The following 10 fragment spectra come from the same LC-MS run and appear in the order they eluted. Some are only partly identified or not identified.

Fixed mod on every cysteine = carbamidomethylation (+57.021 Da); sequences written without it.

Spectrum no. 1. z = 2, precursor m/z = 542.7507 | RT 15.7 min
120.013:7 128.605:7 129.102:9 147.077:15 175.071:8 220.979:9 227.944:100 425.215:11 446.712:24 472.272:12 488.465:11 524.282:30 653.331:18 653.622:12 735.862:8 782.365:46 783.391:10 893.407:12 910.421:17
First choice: SSQEEVRSY
Confidence in the match: 0.99
Formula: C44H69N13O19; Error: +3.3 ppm; Order not shown by the fragments: R7-Y9
Fragment annotation:
m/z 147.077: a2
m/z 175.071: b2
m/z 425.215: y3
m/z 446.712: y7-H2O^2+
m/z 524.282: y4
m/z 653.331: y5
m/z 782.365: y6
m/z 893.407: y7-NH3
m/z 910.421: y7

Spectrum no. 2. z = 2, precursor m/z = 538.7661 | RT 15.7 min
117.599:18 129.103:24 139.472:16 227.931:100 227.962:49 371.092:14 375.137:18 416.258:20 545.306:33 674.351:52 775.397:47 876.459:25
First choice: EATTEQ(+0.98)QLR
Confidence in the match: 0.80
Alternative assignments: EATTEQQ(+0.98)LR (confidence 0.20)
Localization is not certain.
Fragment annotation (first sequence):
m/z 416.258: y3
m/z 545.306: y4
m/z 674.351: y5
m/z 775.397: y6
m/z 876.459: y7

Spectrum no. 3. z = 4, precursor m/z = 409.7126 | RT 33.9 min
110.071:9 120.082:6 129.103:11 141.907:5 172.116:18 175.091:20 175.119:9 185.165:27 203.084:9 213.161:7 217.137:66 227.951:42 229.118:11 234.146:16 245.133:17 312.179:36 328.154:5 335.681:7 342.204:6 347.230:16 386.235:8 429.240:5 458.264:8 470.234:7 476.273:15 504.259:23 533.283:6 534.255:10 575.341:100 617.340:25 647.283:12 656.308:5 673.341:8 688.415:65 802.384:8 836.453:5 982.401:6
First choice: IVLQN(+0.98)GAHEVFDHR
Confidence in the match: 0.85
Formula: C72H110N22O22; Error: +2.9 ppm; Order not shown by the fragments: I1-V2, L3-N5, G6-A7, V10-D12
Fragment annotation:
m/z 110.071: immonium H
m/z 120.082: immonium F
m/z 175.119: y1
m/z 185.165: a2
m/z 213.161: b2
m/z 312.179: y2
m/z 470.234: y7^2+
m/z 534.255: y9^2+
m/z 647.283: y11-NH3^2+
m/z 656.308: y5-NH3
m/z 673.341: y5
m/z 802.384: y6

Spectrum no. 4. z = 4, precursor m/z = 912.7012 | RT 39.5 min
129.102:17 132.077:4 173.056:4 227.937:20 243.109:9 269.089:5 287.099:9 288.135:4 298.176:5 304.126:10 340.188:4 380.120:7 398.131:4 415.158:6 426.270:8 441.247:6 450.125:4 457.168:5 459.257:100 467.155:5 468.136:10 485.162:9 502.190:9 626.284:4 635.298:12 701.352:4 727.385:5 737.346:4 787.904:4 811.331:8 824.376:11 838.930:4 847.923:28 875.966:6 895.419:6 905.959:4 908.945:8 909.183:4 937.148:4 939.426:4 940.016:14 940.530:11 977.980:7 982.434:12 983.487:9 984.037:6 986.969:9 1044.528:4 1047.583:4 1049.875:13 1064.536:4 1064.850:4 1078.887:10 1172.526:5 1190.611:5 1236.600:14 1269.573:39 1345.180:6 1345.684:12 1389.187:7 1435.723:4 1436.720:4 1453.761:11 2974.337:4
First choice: GDNQSPIELHTKDIKYDPSLKPWSASYDPGSAK picked at isotope +3
Confidence in the match: 0.90
Formula: C162H246N42O54; Order not shown by the fragments: G1-D2, P6-K15, Y16-D17, P18-K21, P22-S24, Y27-D28, P29-K33
Fragment annotation:
m/z 129.102: y1-H2O
m/z 173.056: b2
m/z 269.089: b3-H2O
m/z 287.099: b3
m/z 298.176: internal-SPI
m/z 340.188: internal-PIE
m/z 398.131: b4-NH3
m/z 415.158: b4
m/z 426.270: internal-PSLK
m/z 441.247: y5-H2O
m/z 459.257: y5
m/z 485.162: b5-NH3
m/z 502.190: b5
m/z 737.346: y7
m/z 824.376: y8
m/z 838.930: b15^2+
m/z 895.419: y9
m/z 977.980: b17^2+
m/z 1190.611: b21^2+

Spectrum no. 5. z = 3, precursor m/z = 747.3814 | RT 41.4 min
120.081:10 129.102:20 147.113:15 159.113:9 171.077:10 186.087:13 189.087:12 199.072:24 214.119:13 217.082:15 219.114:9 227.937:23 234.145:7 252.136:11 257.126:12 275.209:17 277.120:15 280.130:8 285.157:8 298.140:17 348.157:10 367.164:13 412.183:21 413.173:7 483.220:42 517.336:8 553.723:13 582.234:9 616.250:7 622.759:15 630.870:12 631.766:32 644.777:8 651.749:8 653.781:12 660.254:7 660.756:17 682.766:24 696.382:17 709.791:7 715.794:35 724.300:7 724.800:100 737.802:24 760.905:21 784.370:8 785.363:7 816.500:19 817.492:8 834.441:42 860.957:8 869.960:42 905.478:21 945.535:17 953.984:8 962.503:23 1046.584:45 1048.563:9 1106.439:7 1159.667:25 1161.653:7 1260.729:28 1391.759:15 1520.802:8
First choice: ESVNAAFEMTLTEGNKLEKK picked at isotope +1
Confidence in the match: 0.99
Formula: C96H159N25O34S; Order not shown by the fragments: E1-S2, G14-K16, L17-E18
Fragment annotation:
m/z 120.081: immonium F
m/z 129.102: y1-H2O
m/z 147.113: y1
m/z 186.087: internal-NA
m/z 189.087: a2
m/z 199.072: b2-H2O
m/z 214.119: internal-VN
m/z 217.082: b2
m/z 219.114: internal-AF
m/z 257.126: internal-NAA
m/z 275.209: y2
m/z 277.120: internal-FE
m/z 285.157: internal-VNA
m/z 298.140: b3-H2O
m/z 348.157: internal-AFE
m/z 412.183: b4-H2O
m/z 413.173: b4-NH3
m/z 483.220: b5-H2O
m/z 517.336: y4
m/z 630.870: y11^2+
m/z 696.382: y12^2+
m/z 760.905: y13^2+
m/z 816.500: y7
m/z 834.441: y14^2+
m/z 860.957: y15-H2O^2+
m/z 869.960: y15^2+
m/z 905.478: y16^2+
m/z 945.535: y8
m/z 953.984: y17-NH3^2+
m/z 962.503: y17^2+
m/z 1046.584: y9
m/z 1159.667: y10
m/z 1260.729: y11
m/z 1391.759: y12
m/z 1520.802: y13

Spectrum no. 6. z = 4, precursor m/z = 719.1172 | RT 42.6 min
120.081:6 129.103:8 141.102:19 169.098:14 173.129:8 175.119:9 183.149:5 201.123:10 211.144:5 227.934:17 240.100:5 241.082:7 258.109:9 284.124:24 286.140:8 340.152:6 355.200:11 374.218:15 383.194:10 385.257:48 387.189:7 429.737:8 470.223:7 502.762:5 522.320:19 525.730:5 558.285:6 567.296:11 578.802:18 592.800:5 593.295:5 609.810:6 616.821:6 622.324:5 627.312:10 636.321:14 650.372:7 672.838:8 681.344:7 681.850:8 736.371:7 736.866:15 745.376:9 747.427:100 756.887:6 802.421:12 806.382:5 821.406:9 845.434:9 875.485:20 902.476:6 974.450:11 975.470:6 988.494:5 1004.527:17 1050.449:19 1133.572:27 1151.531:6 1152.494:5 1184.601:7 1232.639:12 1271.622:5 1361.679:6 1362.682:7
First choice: PADVSKW(+31.99)TGPLSLQEVEEQPQHPLR
Confidence in the match: 0.85
Formula: C126H197N35O42; Error: +1.4 ppm; Order not shown by the fragments: P1-A2, K6-G9, P10-L11, P23-L24
Fragment annotation:
m/z 141.102: a2
m/z 169.098: b2
m/z 173.129: internal-LS-CO
m/z 175.119: y1
m/z 183.149: internal-PL-CO
m/z 201.123: internal-LS
m/z 211.144: internal-PL
m/z 240.100: internal-QE-H2O
m/z 258.109: internal-QE
m/z 284.124: b3
m/z 286.140: internal-ADV
m/z 355.200: a4
m/z 374.218: y6^2+
m/z 383.194: b4
m/z 385.257: y3
m/z 429.737: y7-NH3^2+
m/z 470.223: b5
m/z 502.762: y8^2+
m/z 522.320: y4
m/z 558.285: y9-H2O^2+
m/z 567.296: y9^2+
m/z 592.800: b11^2+
m/z 616.821: y10^2+
m/z 627.312: b12-H2O^2+
m/z 636.321: b12^2+
m/z 650.372: y5
m/z 672.838: y11-NH3^2+
m/z 681.344: y11^2+
m/z 681.850: y11^2+ 13C
m/z 736.371: y12-H2O^2+
m/z 736.866: y12-NH3^2+
m/z 745.376: y12^2+
m/z 747.427: y6
m/z 756.887: b14^2+
m/z 821.406: b15^2+
m/z 845.434: y14^2+
m/z 875.485: y7
m/z 974.450: b9
m/z 1004.527: y8
m/z 1133.572: y9
m/z 1184.601: b11
m/z 1232.639: y10
m/z 1271.622: b12
m/z 1361.679: y11
m/z 1362.682: y11 13C

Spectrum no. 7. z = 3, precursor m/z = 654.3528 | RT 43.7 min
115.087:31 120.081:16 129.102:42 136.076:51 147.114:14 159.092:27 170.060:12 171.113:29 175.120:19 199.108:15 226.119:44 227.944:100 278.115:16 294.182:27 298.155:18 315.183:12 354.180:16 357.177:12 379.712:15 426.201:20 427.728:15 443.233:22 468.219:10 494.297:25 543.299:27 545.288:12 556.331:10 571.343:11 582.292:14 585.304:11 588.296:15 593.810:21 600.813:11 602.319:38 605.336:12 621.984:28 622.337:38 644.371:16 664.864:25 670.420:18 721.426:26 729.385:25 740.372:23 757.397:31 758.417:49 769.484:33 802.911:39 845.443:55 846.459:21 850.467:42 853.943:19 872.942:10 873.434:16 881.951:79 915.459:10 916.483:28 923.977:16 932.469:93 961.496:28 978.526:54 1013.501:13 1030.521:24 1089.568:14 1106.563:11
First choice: WKQLSNPQQEVQSIFK picked at isotope +1
Confidence in the match: 0.99
Formula: C89H138N24O26; Order not shown by the fragments: W1-K2, S5-N6, V11-Q12, S13-I14
Fragment annotation:
m/z 120.081: immonium F
m/z 129.102: y1-H2O
m/z 147.114: y1
m/z 159.092: immonium W
m/z 294.182: y2
m/z 298.155: b2-NH3
m/z 315.183: b2
m/z 354.180: internal-PQQ
m/z 357.177: internal-QEV
m/z 427.728: b7^2+
m/z 443.233: b3
m/z 468.219: internal-NPQQ
m/z 494.297: y4
m/z 545.288: y9-NH3^2+
m/z 556.331: b4
m/z 582.292: internal-PQQEV
m/z 593.810: y10-NH3^2+
m/z 602.319: y10^2+
m/z 605.336: y5-NH3
m/z 721.426: y6
m/z 740.372: b6-NH3
m/z 757.397: b6
m/z 850.467: y7
m/z 961.496: y8-NH3
m/z 978.526: y8
m/z 1089.568: y9-NH3
m/z 1106.563: y9

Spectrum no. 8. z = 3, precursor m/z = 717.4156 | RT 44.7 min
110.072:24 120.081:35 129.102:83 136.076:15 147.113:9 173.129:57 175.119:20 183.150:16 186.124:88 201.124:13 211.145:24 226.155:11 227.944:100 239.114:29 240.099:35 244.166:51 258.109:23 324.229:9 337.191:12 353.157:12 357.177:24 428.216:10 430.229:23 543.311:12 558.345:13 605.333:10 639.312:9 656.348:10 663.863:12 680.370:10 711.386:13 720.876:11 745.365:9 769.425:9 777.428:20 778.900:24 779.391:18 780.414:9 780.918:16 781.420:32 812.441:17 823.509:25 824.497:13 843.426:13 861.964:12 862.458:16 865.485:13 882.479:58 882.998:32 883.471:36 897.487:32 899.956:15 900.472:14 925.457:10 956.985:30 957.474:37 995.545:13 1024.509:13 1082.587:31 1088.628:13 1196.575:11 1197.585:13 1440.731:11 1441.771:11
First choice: SIGKPLLGGPFSLTTHIGEPK picked at isotope +1
Confidence in the match: 0.90
Formula: C99H161N25O28; Order not shown by the fragments: S1-I2, G3-L6, P10-F11, G18-E19
Fragment annotation:
m/z 110.072: immonium H
m/z 120.081: immonium F
m/z 129.102: y1-H2O
m/z 147.113: y1
m/z 173.129: a2
m/z 201.124: b2
m/z 226.155: y2-H2O
m/z 244.166: y2
m/z 324.229: internal-PLL
m/z 430.229: y4
m/z 543.311: y5
m/z 663.863: y12^2+
m/z 680.370: y6
m/z 711.386: precursor-NH3^3+
m/z 720.876: y14^2+
m/z 777.428: y15^2+
m/z 781.420: y7
m/z 823.509: b9
m/z 882.479: y8
m/z 995.545: y9
m/z 1082.587: y10
m/z 1440.731: y14

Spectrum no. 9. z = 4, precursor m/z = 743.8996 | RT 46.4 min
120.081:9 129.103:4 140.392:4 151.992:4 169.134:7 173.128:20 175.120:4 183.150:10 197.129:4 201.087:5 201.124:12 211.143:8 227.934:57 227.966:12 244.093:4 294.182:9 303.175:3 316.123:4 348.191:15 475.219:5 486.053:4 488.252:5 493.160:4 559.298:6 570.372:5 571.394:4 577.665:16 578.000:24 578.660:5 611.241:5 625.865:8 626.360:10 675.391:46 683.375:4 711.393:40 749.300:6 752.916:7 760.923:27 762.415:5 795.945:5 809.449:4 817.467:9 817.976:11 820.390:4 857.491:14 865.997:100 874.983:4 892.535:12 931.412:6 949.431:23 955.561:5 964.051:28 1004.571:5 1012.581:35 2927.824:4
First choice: SIFASAENEPPVPLVGNW(+15.99)RPPQPLKGR
Confidence in the match: 0.70
Fragment annotation:
m/z 120.081: immonium F
m/z 169.134: internal-PV-CO
m/z 173.128: a2
m/z 175.120: y1
m/z 183.150: internal-PL-CO
m/z 197.129: internal-PV
m/z 201.087: internal-AE
m/z 201.124: b2
m/z 211.143: internal-PL
m/z 244.093: internal-EN
m/z 294.182: internal-PPV
m/z 348.191: b3
m/z 488.252: b5-H2O
m/z 570.372: y5
m/z 577.665: y15^3+
m/z 578.000: y15^3+ 13C
m/z 625.865: y10^2+
m/z 675.391: y18^3+
m/z 711.393: y12^2+
m/z 760.923: y13^2+
m/z 817.467: y14^2+
m/z 817.976: y14^2+ 13C
m/z 820.390: b8
m/z 857.491: y15-NH3^2+
m/z 865.997: y15^2+
m/z 892.535: y8
m/z 931.412: b9-H2O
m/z 949.431: b9
m/z 964.051: y17^2+
m/z 1012.581: y18^2+

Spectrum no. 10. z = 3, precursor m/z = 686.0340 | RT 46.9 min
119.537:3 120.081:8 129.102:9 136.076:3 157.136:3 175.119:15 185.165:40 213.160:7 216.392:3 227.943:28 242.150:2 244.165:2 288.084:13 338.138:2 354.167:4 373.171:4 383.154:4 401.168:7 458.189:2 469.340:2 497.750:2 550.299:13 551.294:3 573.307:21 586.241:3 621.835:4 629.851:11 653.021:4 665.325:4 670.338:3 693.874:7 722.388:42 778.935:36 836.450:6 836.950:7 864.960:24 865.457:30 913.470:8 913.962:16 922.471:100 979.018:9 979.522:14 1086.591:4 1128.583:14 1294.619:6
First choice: VLN(+0.98)GDLGQLPAGVRDFVER
Confidence in the match: 0.98
Formula: C90H146N26O29; Error: +2.6 ppm; Order not shown by the fragments: P10-R14, F16-E18
Fragment annotation:
m/z 120.081: immonium F
m/z 175.119: y1
m/z 185.165: a2
m/z 213.160: b2
m/z 242.150: internal-QL
m/z 288.084: internal-N(+0.98)GD
m/z 401.168: internal-LN(+0.98)GD
m/z 550.299: y4
m/z 573.307: y10^2+
m/z 629.851: y11^2+
m/z 665.325: y5
m/z 670.338: b7
m/z 693.874: y12^2+
m/z 722.388: y13^2+
m/z 778.935: y14^2+
m/z 836.450: y15^2+
m/z 836.950: y15^2+ 13C
m/z 864.960: y16^2+
m/z 865.457: y16^2+ 13C
m/z 913.470: y17-H2O^2+
m/z 913.962: y17-NH3^2+
m/z 922.471: y17^2+
m/z 979.018: y18^2+
m/z 979.522: y18^2+ 13C
m/z 1128.583: y10-NH3

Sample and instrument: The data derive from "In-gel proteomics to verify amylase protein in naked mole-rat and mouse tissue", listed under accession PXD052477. The study's record names Mus musculus and Heterocephalus glaber. Sample details: extract: in-gel tryptic digest. Cleaved with trypsin. Mass spectrometer Orbitrap Exploris 480, fragmentation HCD.